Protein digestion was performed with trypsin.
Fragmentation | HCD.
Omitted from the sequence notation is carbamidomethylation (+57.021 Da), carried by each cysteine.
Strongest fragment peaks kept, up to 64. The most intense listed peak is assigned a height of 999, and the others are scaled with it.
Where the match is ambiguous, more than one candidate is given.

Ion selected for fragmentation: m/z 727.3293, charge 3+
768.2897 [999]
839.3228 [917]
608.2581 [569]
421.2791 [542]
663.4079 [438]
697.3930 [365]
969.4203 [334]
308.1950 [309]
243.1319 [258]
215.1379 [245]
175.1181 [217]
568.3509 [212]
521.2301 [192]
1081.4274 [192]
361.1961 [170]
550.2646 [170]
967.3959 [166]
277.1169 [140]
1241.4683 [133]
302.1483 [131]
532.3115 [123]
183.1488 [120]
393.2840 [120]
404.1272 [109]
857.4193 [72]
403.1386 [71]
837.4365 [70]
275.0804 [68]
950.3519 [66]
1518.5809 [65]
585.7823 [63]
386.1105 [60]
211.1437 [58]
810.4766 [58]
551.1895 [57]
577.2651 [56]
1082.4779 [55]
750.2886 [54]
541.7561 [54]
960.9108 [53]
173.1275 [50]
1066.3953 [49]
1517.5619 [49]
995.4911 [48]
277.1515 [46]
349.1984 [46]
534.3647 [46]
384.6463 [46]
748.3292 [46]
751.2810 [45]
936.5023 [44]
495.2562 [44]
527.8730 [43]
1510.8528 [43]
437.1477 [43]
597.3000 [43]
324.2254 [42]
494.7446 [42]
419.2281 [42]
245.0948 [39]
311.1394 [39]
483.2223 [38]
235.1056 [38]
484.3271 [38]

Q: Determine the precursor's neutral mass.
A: 2178.966 Da, which is the difference m/z − 1.00728 multiplied by 3.

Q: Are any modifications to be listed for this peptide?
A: Nope.

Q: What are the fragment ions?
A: 175.1181 (y1), 361.1961 (y2), 521.2301 (y3), 608.2581 (y4), 768.2897 (y5), 384.6463 (y5 2+), 839.3228 (y6), 967.3959 (y7), 1081.4274 (y8), 1241.4683 (y9), 1517.5619 (y11), 969.4203 (y15 2+), 243.1319 (b2), 663.4079 (b6), 810.4766 (b7), 750.2886 (y5-H2O), 950.3519 (y7-NH3), 960.9108 (y15-NH3 2+), 419.2281 (b4-H2O), 532.3115 (b5-H2O), 215.1379 (a2), 183.1488 (int(PL-CO)), 211.1437 (int(PL)), 275.0804 (int(CN)), 277.1169 (int(FE)), 308.1950 (int(PPL)), 324.2254 (int(PLI)), 403.1386 (int(CNQ)), 421.2791 (int(PPLI)), 437.1477 (int(FEC)), 551.1895 (int(FECN)), 568.3509 (int(PPLIF)), 697.3930 (int(PPLIFE))

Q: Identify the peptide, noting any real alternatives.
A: {"IEPPLIFECNQACSCWR": "very strong"}

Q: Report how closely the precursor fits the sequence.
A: The calculated m/z comes out at 727.3289, for an error of +0.5 ppm.

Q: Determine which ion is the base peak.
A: m/z 768.2897 corresponds to y5, i.e. the last 5 residues (CSCWR), charge 1+.

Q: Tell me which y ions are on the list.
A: y1, y2, y3, y4, y5, y6, y7, y8, y9, y11 and y15.

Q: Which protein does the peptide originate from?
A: Histone-lysine N-methyltransferase EHMT2 (EHMT2, Q96KQ7), residues 1009 to 1025.